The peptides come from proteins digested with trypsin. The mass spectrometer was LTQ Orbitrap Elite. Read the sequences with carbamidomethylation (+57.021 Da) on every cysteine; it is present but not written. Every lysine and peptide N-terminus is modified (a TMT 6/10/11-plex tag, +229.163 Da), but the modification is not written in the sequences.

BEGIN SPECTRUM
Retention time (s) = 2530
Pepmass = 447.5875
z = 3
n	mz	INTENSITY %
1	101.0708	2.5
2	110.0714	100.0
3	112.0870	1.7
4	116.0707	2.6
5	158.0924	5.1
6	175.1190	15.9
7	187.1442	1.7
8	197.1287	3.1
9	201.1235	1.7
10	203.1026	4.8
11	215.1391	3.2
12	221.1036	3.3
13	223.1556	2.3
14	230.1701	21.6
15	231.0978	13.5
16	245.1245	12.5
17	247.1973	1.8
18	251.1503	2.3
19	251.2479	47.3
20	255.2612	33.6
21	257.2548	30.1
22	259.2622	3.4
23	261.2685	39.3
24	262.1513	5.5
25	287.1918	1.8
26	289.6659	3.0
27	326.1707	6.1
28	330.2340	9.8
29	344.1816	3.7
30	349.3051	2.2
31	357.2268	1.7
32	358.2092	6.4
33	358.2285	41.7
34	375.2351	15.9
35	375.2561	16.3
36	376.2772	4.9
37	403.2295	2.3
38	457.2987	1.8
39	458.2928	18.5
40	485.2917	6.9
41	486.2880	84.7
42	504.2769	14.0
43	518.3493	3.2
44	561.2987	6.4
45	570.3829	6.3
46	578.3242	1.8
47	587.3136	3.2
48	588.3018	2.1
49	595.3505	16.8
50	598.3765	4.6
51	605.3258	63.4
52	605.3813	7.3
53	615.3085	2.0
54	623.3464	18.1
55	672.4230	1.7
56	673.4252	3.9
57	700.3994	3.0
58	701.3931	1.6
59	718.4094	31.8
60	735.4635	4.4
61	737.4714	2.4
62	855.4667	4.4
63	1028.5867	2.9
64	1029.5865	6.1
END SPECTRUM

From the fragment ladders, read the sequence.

From precursor m/z 447.5875 and charge 3+, the neutral mass comes to 1339.741 Da.

Reading the y ions from the C-terminus, with water plus a proton (19.018) as the start:
y1 175.1190: +156.1012 = R
y2 262.1513: +87.0323 = S
y3 375.2351: +113.0838 = L/I
y4 504.2769: +129.0418 = E
y5 605.3258: +101.0489 = T
y6 718.4094: +113.0836 = L/I
y7 855.4667: +137.0573 = H
Step from the last y ion to MH+: 485.28 = a gap consistent with Q + Q, after taking off the terminal +229.16

b ions in order from the N-terminus, measured from a proton (1.007):
b1 358.2285: +357.2212 = Q with the terminal +229.16
b2 486.2880: +128.0595 = Q
b3 623.3464: +137.0584 = H

QQHLTELSR matches; calculated mass 1339.741 Da. These steps cannot tell L from I.

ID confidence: high, 99%
Peak labels:
- Imm-Q, 101.0708
- Imm-H, 110.0714
- Imm-R-NH3, 112.0870
- y1-NH3+, 158.0924
- y1+, 175.1190
- int. LT-CO, 187.1442
- int. LT-H2O, 197.1287
- int. LS, 201.1235
- int. TE-CO, 203.1026
- int. LT, 215.1391
- int. HL-CO, 223.1556
- cleaved tag, 230.1701
- int. TE, 231.0978
- y2-NH3+, 245.1245
- int. HL, 251.1503
- y2+, 262.1513
- int. LTE-H2O, 326.1707
- a1+, 330.2340
- int. LTE, 344.1816
- y3-H2O+, 357.2268
- y3-NH3+, 358.2092
- b1+, 358.2285
- y3+, 375.2351
- a2+, 458.2928
- b2+, 486.2880
- y4+, 504.2769
- y5-H2O+, 587.3136
- y5-NH3+, 588.3018
- a3+, 595.3505
- y5+, 605.3258
- b3+, 623.3464
- y6-H2O+, 700.3994
- y6+, 718.4094
- y7+, 855.4667